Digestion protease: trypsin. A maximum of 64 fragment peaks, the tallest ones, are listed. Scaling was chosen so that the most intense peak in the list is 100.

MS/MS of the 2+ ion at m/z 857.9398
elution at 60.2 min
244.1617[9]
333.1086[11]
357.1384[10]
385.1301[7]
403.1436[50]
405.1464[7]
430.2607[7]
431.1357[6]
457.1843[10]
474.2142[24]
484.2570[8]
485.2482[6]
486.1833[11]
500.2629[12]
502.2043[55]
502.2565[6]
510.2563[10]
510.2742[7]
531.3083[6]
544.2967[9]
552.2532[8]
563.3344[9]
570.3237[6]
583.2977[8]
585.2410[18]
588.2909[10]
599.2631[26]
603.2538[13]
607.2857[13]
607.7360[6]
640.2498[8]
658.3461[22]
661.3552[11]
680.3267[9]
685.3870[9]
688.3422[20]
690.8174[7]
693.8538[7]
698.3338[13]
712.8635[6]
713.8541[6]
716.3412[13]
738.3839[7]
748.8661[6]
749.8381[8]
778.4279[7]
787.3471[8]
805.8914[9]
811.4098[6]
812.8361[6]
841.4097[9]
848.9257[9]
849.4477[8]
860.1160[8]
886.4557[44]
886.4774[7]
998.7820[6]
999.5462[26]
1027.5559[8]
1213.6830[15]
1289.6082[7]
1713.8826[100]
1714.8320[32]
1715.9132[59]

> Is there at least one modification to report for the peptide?
Nope.

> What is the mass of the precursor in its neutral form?
A neutral mass of 1713.865 Da follows from (m/z − 1.00728) × 2.

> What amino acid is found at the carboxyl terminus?
Lysine, written K.

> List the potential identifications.
SEDAVTLLDINNSVPK
Confidence in the match: secure

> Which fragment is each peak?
{"b5": 502.2043, "b4": 403.1436, "y8": 886.4557, "y9": 999.5462, "a5": 474.2142, "y6": 658.3461, "a7": 688.3422, "b6-H2O": 585.2410, "y11": 1213.6830, "b7-H2O": 698.3338, "b7": 716.3412, "b6": 603.2538, "p-H2O++": 848.9257, "y2": 244.1617, "y5": 544.2967, "p-NH3++": 849.4477, "b4-H2O": 385.1301, "y4": 430.2607, "b8-H2O": 811.4098}

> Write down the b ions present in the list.
b4, b5, b6 and b7.

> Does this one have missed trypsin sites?
None were missed.